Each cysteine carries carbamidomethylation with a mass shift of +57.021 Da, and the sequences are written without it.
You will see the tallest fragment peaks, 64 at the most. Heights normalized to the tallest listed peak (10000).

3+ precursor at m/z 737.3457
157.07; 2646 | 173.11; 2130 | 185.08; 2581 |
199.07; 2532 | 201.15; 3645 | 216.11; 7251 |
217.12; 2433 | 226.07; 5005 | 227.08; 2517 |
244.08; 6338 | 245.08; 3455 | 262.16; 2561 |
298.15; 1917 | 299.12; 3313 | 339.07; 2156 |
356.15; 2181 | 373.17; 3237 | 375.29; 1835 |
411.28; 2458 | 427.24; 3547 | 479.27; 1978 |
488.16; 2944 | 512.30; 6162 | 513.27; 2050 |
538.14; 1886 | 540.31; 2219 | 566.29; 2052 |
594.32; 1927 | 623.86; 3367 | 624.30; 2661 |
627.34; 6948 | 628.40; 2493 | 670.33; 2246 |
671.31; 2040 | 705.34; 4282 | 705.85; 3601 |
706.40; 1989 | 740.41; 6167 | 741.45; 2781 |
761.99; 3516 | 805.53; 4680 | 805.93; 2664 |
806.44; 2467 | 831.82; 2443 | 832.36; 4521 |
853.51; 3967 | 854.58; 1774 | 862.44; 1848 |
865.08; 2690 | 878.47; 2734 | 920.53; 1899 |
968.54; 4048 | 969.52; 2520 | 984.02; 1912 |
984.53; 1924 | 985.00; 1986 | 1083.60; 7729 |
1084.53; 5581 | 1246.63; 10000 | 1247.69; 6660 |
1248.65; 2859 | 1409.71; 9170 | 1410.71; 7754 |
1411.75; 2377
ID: NEEDLSLYYDDIIDHIDK
Posterior probability: 99%
Chemical formula: C97H144N22O37
Share of listed intensity explained: 63%
From protein: Mg2 transporter protein CorA family protein (Nmar_0303, A9A415)
Position in protein: 223-240
Observed mass: 2209.015 Da
Identified fragments:
- 216.11: a2
- 226.07: b2-H2O
- 244.08: b2
- 262.16: y2
- 356.15: b3-NH3
- 373.17: b3
- 375.29: y3
- 427.24: y7++
- 488.16: b4
- 512.30: y4
- 513.27: y4 isotope
- 623.86: y10++
- 627.34: y5
- 628.40: y5 isotope
- 670.33: b6-H2O or b11-H2O++
- 705.34: y11++
- 740.41: y6
- 741.45: y6 isotope
- 761.99: y12++
- 805.53: y13++
- 853.51: y7
- 854.58: y7 isotope
- 968.54: y8
- 969.52: y8 isotope
- 984.02: y16++
- 1083.60: y9
- 1084.53: y9 isotope
- 1246.63: y10
- 1247.69: y10 isotope
- 1409.71: y11
- 1410.71: y11 isotope

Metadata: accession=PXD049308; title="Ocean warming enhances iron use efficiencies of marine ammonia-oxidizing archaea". The sample analysed here came from Nitrosopumilus maritimus SCM1. Sample details: strain: SCM1; material: whole cells; medium: trace metal clean medium with 1 mM ammonia. Digest: trypsin. The instrument in this experiment was Orbitrap Fusion. Fragment masses are of low resolution, good to about 0.5 m/z.